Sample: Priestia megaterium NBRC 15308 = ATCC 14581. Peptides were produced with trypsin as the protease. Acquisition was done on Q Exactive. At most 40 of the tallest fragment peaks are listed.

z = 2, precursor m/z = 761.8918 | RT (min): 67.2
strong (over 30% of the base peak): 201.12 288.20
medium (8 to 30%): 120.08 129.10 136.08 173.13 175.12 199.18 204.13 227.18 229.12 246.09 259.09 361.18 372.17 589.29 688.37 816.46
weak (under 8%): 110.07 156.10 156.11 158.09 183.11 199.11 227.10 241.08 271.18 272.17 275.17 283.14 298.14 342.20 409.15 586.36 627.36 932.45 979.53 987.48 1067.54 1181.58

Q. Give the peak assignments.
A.
- 175.12: y(1)
- 288.20: y(2)
- 589.29: y(5)
- 688.37: y(6)
- 816.46: y(7)
- 979.53: y(8)
- 1181.58: y(10)
- 229.12: b(2)
- 342.20: b(3)
- 158.09: y(1)-NH3
- 271.18: y(2)-NH3
- 201.12: a(2)
- 199.18: internal IL-CO
- 227.18: internal IL
- 136.08: imm(Y)

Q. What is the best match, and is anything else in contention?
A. DILDSYKVEGDLR
Conf.: 0.99

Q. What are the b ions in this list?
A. b2 and b3.

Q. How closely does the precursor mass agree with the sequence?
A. From the calculated m/z, 761.8910, an error of +1.0 ppm follows.

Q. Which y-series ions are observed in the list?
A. y1, y2, y5, y6, y7, y8 and y10.